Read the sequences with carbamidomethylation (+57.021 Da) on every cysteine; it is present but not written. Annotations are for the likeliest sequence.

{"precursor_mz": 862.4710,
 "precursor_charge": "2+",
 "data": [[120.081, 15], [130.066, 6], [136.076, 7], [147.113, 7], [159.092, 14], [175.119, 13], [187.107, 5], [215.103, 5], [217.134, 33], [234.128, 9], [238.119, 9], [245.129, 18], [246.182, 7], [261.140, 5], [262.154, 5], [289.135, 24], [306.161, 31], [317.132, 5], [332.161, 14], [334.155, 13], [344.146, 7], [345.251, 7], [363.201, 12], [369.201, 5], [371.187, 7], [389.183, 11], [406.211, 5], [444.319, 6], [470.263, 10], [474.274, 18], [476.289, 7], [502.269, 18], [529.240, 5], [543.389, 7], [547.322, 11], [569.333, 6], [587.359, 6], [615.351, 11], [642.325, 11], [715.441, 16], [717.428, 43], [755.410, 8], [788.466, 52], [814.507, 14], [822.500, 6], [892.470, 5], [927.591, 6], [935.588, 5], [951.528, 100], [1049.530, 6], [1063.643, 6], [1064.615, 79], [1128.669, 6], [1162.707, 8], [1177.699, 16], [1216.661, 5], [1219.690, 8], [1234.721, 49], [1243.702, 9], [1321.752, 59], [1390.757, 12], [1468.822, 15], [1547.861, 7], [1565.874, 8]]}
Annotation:
  175.119 y(1) +R
  262.154 y(2) +S
  363.201 y(3) +T
  476.289 y(4) +I
  547.322 y(5) +A
  717.428 y(7) +GL
  788.466 y(8) +A
  951.528 y(9) +Y
  1064.615 y(10) +L
  1177.699 y(11) +L
  1234.721 y(12) +G
  1321.752 y(13) +S
  1468.822 y(14) +F
  1565.874 y(15) +P
  1547.861 y(15)-H2O
  238.119 b(3)-H2O
  529.240 b(6)-H2O
  642.325 b(7)-H2O
  755.410 b(8)-H2O
  217.134 internal PF-CO
  245.129 internal PF
  332.161 internal PFS
  389.183 internal PFSG
  502.269 internal PFSGL
  615.351 internal PFSGLL
  120.081 imm(F)
  136.076 imm(Y)
Rank 1: GTPFSGLLYAGLAITSR - near certain, 99%
Molecular formula: C79H126N20O23
Theoretical neutral mass: 1722.9305 Da
Error: -1.8 ppm
Matched intensity: 66%
Bond coverage: 14 of 16
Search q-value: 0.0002
Protein: Phosphoribosylamine--glycine ligase (purD, A0ABY3Z2V5)
Protein positions: 251-267
Organism: Streptomyces rimosus
Residues the ladder does not order: G1-T2, G11-L12

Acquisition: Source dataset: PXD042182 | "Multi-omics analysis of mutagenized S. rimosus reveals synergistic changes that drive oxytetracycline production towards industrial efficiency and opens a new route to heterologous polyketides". This sample is of Streptomyces rimosus subsp. rimosus origin. Sample conditions: material: cells. Proteins were digested with trypsin. Acquired on Q Exactive HF. Note that fragments of known charge are reported as if singly charged.